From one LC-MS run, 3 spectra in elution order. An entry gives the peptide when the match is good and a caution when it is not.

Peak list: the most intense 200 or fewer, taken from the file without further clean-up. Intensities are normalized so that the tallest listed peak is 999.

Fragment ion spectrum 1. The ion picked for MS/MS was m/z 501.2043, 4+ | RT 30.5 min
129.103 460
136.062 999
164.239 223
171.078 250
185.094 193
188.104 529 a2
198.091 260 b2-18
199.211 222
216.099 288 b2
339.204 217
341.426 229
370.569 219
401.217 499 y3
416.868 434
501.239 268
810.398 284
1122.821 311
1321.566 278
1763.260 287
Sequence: NTPSQHS(ph)HSIQHS(ph)PER, probability 0.15 or NTPSQHSHS(ph)IQHS(ph)PER, probability 0.15 or NTPS(ph)QHSHSIQHS(ph)PER, probability 0.15
Measured neutral mass: 2000.788 Da

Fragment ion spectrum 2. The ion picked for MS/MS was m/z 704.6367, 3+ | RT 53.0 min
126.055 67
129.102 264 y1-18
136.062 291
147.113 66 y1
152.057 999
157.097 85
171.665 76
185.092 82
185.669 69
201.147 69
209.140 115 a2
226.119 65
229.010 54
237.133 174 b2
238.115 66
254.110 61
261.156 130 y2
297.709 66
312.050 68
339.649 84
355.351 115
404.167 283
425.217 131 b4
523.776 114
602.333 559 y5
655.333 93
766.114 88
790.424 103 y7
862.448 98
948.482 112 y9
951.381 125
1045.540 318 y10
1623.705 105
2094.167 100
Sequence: HVSTSSDEGS(ph)PSASTPMINK, probability 0.45 or HVSTS(ph)SDEGSPSASTPMINK, probability 0.20 or HVSTSS(ph)DEGSPSASTPMINK, probability 0.20
Protein: Volume-regulated anion channel subunit LRRC8D (LRRC8D, Q7L1W4) | Species: Homo sapiens | Measured neutral mass: 2110.888 Da

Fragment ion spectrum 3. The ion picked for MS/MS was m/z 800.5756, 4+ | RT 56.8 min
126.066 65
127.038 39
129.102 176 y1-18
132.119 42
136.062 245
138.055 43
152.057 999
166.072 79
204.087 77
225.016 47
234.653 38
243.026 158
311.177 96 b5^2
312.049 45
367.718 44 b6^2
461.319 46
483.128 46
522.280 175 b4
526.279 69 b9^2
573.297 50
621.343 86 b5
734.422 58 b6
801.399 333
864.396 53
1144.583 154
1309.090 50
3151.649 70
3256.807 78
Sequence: KQQHVISTEEGDMMETNS(ph)TDDEKS(ph)TAK, probability 0.10 or KQQHVISTEEGDMMET(ph)NSTDDEKS(ph)TAK, probability 0.05 or KQQHVISTEEGDMMETNST(ph)DDEKS(ph)TAK, probability 0.05 or KQQHVISTEEGDMMETNSTDDEKS(ph)T(ph)AK, probability 0.05
Measured neutral mass: 3198.273 Da

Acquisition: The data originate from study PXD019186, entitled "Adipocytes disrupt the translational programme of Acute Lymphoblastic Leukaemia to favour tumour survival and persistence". Taxon: Homo sapiens. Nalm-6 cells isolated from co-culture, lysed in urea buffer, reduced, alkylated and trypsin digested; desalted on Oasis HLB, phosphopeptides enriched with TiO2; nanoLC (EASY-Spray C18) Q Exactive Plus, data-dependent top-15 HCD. Sample details: strain: Nalm-6; material: leukaemia cells isolated from co-culture; health: acute lymphoblastic leukaemia; medium: RPMI 1640 with 10% FBS; extract: phosphopeptides (TiO2 enrichment). The digesting enzyme was trypsin.